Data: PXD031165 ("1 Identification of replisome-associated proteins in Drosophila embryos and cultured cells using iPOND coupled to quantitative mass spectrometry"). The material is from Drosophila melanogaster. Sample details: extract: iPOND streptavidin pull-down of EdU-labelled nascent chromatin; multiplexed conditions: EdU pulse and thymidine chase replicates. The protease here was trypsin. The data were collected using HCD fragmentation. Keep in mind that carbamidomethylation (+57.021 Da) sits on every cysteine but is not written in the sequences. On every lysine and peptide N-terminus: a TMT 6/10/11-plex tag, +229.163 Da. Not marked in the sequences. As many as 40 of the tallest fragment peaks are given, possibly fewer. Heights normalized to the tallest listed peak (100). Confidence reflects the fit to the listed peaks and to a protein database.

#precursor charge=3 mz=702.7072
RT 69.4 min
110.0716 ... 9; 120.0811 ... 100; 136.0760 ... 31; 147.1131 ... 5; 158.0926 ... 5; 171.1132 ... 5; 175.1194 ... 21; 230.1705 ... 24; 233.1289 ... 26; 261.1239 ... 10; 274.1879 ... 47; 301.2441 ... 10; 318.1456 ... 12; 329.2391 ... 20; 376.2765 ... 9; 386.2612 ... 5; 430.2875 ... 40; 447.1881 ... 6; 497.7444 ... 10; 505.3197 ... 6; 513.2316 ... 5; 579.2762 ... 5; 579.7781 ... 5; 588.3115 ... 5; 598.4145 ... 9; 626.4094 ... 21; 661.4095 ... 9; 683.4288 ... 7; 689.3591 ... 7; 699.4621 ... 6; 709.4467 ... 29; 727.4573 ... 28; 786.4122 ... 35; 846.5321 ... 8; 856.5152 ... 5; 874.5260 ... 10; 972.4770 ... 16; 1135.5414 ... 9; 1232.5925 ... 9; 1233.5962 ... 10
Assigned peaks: 175.1194 (y1 +R) | 274.1879 (y2 +V) | 588.3115 (y5 +AQD) | 689.3591 (y6 +T) | 786.4122 (y7 +P) | 972.4770 (y9 +GE) | 1135.5414 (y10 +Y) | 1232.5925 (y11 +P) | 329.2391 (b1 +V) | 430.2875 (b2 +T) | 626.4094 (b4 +PV) | 727.4573 (b5 +T) | 874.5260 (b6 +F) | 158.0926 (y1-NH3) | 709.4467 (b5-H2O) | 856.5152 (b6-H2O) | 301.2441 (a1) | 598.4145 (a4) | 699.4621 (a5) | 846.5321 (a6) | 233.1289 (PY-CO internal) | 261.1239 (PY internal) | 318.1456 (PYG internal) | 447.1881 (PYGE internal) | 513.2316 (PTAQD internal) | 120.0811 (Imm-F) | 136.0760 (Imm-Y) | 230.1705 (tag ion) | 1233.5962 (y11 13C)
Proposed peptide: VTPVTFPYGEPTAQDVR, 99%
Modifications: only the fixed ones; Elemental formula: C93[13C]4H149N22[15N]O29; Calculated mass: 2105.0996 Da; Precursor mass error: +0.1 ppm; Explained intensity: 88%; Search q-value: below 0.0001; Source protein: Large ribosomal subunit protein uL30m (mRpL30, Q8SYI9); Location: 111-127; Precursor neutral mass: 2105.100 Da; Residues the ladder does not order: P3-V4, G9-E10, A13-D15